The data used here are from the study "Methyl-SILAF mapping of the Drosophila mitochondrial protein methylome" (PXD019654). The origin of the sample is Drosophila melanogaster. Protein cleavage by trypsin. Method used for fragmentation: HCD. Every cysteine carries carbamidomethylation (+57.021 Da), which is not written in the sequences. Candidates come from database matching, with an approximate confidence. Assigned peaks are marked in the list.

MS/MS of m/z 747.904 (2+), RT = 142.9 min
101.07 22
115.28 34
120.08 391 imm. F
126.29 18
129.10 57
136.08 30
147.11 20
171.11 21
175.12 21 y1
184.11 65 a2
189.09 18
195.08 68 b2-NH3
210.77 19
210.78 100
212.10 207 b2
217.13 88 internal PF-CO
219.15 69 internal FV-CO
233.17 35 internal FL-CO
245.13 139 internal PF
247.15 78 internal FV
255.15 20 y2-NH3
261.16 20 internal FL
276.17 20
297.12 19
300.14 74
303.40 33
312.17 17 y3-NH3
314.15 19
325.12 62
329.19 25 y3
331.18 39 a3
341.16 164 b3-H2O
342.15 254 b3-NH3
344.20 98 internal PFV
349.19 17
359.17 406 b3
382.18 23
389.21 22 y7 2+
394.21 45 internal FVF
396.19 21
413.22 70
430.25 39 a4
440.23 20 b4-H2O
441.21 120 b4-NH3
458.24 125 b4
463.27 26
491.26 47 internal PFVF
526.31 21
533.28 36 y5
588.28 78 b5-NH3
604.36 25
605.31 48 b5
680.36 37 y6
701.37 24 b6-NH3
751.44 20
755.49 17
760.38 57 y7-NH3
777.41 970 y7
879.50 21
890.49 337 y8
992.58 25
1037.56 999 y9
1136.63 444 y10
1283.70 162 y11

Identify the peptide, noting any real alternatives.
NPFVFLPFGFGPR [near certain]

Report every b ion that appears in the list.
b2, b3, b4 and b5.

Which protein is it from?
Probable cytochrome P450 12a5, mitochondrial (Cyp12a5, Q9VE01), residues 468 to 480; the same sequence is also encoded elsewhere (other genes: 1).

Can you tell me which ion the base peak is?
The signal at m/z 1037.56 is annotated y9: the last 9 residues (FLPFGFGPR), charge 1+.

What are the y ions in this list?
y1, y3, y5, y6, y7, y8, y9, y10 and y11.